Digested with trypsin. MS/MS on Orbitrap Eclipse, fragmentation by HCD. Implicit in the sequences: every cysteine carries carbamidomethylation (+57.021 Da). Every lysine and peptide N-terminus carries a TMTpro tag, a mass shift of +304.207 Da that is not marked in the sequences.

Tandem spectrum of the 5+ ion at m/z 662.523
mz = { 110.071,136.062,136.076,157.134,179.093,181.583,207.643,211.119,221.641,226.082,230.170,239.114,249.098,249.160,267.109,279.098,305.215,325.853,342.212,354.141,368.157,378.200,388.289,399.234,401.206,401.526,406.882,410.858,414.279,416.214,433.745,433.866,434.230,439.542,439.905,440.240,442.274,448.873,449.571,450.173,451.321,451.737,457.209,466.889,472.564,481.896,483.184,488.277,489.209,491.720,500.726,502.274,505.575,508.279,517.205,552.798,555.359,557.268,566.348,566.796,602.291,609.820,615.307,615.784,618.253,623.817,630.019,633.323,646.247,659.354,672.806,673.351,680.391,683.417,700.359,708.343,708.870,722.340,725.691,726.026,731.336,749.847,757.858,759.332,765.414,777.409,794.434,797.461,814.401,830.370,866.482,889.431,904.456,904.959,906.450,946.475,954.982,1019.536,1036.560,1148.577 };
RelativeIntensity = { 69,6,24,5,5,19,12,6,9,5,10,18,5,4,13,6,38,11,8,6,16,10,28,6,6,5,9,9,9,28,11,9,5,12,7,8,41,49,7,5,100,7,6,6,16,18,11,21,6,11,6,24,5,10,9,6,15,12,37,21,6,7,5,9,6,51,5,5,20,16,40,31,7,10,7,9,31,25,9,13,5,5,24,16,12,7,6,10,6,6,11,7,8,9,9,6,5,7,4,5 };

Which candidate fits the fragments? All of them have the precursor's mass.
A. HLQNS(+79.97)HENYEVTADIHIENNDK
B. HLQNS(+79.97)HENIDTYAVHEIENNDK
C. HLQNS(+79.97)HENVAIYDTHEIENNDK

It is C, HLQNS(+79.97)HENVAIYDTHEIENNDK.

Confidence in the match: 99%
Fragment annotation: y1 451.321, imm. H 110.071, b8-H3PO4²⁺ 623.817, b8³⁺ 448.873, b1 442.274, b8²⁺ 672.806, whole tag 305.215, y2 566.348, b10-H3PO4²⁺ 708.870, b9-H3PO4²⁺ 673.351, b9²⁺ 722.340, b10²⁺ 757.858, imm. Y 136.076, b6-H3PO4²⁺ 502.274, b7-H3PO4²⁺ 566.796, internal TH 239.114, b9³⁺ 481.896, internal THE 368.157, b2 555.359, internal HE 267.109, b11-H3PO4²⁺ 765.414, b5-H3PO4 866.482, internal DTHE 483.184, b5-H3PO4²⁺ 433.745, b4 797.461, b3 683.417, y5-NH3 906.450, b13-H3PO4²⁺ 13C 904.959, a1 414.279, b7³⁺ 410.858, b7²⁺ 615.784, b1²⁺ 221.641, internal YDTH 517.205, b3²⁺ 342.212, b13-H3PO4²⁺ 904.456, y12-NH3²⁺ 889.431, y6-NH3 1019.536, y4-NH3 777.409, y3 680.391, internal DTH 354.141, internal YD 279.098, b4²⁺ 399.234, internal TH-CO 211.119, b11²⁺ 814.401, y4 794.434, b14-H3PO4²⁺ 954.982, y7-NH3 1148.577, internal HE-H2O 249.098, b10³⁺ 505.575, y6 1036.560